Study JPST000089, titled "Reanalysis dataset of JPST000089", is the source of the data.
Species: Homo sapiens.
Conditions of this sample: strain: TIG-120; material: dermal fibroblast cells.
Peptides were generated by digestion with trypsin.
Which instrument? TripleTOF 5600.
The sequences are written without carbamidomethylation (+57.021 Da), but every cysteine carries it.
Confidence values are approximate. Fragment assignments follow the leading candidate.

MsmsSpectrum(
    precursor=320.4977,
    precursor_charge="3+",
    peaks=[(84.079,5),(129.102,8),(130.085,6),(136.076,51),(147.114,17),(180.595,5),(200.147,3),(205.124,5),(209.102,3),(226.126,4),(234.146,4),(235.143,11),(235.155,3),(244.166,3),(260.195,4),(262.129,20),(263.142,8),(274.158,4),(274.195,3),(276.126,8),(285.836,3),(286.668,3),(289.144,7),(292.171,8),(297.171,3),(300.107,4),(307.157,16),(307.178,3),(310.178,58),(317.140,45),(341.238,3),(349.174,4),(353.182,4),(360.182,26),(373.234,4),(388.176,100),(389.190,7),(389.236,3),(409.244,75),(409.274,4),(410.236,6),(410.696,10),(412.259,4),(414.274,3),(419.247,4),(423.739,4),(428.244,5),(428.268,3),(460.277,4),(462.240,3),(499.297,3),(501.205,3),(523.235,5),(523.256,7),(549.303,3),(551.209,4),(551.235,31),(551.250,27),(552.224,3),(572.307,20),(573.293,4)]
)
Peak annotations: y1 147.11 | y2 310.18 | y3 409.24 | y3++ 205.12 | y4 572.31 | b2 317.14 | b3 388.18 | b4 551.24 | b4++ 276.13 | y1-H2O 129.10 | y1-NH3 130.09 | b2-NH3 300.11 | a2 289.14 | a3 360.18 | imm. Y 136.08
Top hit: RCAYVYK (prob. 0.98)
Formula: C43H66N12O11S; Calculated monoisotopic mass: 958.4695 Da; Mass error: +1.9 ppm; Cleavages seen: 5 of 6; Species: Homo sapiens; Measured neutral mass: 958.471 Da; Stretches of unproven order: R1-C2